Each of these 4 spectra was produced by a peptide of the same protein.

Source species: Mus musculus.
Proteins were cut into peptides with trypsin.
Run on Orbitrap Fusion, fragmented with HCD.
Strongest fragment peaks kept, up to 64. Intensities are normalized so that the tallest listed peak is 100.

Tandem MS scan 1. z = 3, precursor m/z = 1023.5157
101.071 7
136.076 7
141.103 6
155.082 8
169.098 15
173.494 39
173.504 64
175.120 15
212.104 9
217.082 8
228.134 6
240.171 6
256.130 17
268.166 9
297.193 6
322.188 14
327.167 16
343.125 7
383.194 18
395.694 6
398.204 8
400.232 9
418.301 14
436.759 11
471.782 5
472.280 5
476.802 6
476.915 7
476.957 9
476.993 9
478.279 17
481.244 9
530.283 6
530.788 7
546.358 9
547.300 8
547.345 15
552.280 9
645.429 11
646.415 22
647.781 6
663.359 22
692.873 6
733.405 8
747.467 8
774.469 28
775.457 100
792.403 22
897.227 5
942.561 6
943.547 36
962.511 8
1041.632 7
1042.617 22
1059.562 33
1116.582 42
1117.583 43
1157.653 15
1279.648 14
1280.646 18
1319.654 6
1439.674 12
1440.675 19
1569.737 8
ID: (+304.21)-LQ(+0.98)VEPAVDTSGVQC(+57.02)YGPGIEGQGVFR, confident, 98%
Fragment matches: b4 (775.457) | y11 isotope (1117.583) | y11 (1116.582) | b6 (943.547) | y10 (1059.562) | b7 (1042.617) | y6 (663.359) | b3 (646.415) | y7 (792.403) | y13 isotope (1440.675) | int PAVD (383.194) | y12 isotope (1280.646) | y4 (478.279) | b8 (1157.653) | b2 (547.345) | y1 (175.120) | int PA (169.098) | y12 (1279.648) | b1 (418.301) | y2 (322.188) | y13 (1439.674) | int GPG (212.104) | int PAV (268.166) | int GP (155.082) | int DT (217.082) | y9 (962.511) | immonium Q (101.071) | immonium Y (136.076) | y10 2+ isotope (530.788) | int PA-CO (141.103) | y10 2+ (530.283) | int VQ (228.134)

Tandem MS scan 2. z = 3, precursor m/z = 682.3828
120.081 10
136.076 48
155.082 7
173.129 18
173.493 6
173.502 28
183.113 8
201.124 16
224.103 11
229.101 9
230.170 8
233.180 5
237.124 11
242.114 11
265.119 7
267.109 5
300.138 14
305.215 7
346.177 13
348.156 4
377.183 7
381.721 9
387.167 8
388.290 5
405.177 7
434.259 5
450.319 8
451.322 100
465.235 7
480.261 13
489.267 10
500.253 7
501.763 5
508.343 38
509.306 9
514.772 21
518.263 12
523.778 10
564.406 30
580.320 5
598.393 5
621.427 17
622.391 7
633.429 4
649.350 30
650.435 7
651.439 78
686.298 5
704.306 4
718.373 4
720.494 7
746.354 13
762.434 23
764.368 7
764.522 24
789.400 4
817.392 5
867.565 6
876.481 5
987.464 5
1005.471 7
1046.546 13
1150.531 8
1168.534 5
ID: VTYTPMAPGSYLISIK(+304.21), confident, 99%
Fragment matches: y1 (451.322) | y3 (651.439) | immonium Y (136.076) | y2 (564.406) | y4 (764.522) | a2 (173.129) | b2 (201.124) | int PMA (300.138) | b7-H2O (746.354) | b3-H2O (346.177) | int PGSYL (518.263) | int TY-CO (237.124) | int PGS-H2O (224.103) | int PGS (242.114) | int PM (229.101) | b2-H2O (183.113) | b11-H2O (1150.531) | tag ion (305.215) | int PG (155.082) | int PGSY (405.177) | b7 (764.368) | b4 (465.235) | int TY (265.119) | b10 (1005.471) | b10-H2O (987.464) | b11 (1168.534) | y3-H2O (633.429)

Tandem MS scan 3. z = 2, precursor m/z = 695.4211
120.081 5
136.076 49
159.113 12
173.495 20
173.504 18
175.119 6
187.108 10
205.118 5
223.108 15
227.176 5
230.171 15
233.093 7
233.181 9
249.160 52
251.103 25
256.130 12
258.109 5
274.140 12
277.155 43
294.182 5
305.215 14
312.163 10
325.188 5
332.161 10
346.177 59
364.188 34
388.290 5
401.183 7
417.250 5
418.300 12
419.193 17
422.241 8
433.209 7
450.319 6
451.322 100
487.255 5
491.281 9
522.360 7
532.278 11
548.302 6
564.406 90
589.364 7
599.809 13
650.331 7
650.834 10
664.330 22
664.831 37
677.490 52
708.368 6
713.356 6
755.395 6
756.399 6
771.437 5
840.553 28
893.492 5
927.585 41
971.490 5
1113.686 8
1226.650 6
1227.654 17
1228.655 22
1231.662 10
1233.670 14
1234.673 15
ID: LYSVSYLLK(+304.21), confident, 99%
Fragment matches: y1 (451.322) | y2 (564.406) | b3-H2O (346.177) | a2 (249.160) | y3 (677.490) | immonium Y (136.076) | b2 (277.155) | y5 (927.585) | b3 (364.188) | y4 (840.553) | int YS (251.103) | int YS-CO (223.108) | tag ion (305.215) | int SV-CO (159.113) | int SVS-H2O (256.130) | int SVS (274.140) | b5-H2O (532.278) | int SV (187.108) | y7 (1113.686) | int YS-H2O (233.093) | b6 (713.356) | int LL (227.176)

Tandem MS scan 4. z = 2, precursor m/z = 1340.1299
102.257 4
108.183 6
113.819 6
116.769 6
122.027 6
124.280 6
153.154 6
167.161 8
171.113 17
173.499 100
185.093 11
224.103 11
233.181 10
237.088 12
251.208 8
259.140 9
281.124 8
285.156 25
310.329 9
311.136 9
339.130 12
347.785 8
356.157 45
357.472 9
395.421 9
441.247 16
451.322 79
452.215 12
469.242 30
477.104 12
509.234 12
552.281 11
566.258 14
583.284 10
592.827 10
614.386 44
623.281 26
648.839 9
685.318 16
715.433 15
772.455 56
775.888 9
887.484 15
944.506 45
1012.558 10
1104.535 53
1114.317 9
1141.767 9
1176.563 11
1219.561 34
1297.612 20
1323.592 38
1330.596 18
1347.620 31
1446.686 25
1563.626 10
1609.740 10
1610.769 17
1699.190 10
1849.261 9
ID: VANPSGNLTDTYVQDC(+57.02)GDGTYK(+304.21), confident, 98%
Fragment matches: y1 (451.322) | y4 (772.455) | y7 (1104.535) | int NPSG (356.157) | y6 (944.506) | y2 (614.386) | y8 (1219.561) | y9 (1347.620) | b5 (469.242) | b7-NH3 (623.281) | y10 (1446.686) | b3 (285.156) | y9-NH3 (1330.596) | b2 (171.113) | a5 (441.247) | y3 (715.433) | y5 (887.484) | b6-NH3 (509.234) | b5-NH3 (452.215) | int PS (185.093) | y11 (1609.740)

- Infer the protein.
  Filamin-A (Flna, Q8BTM8).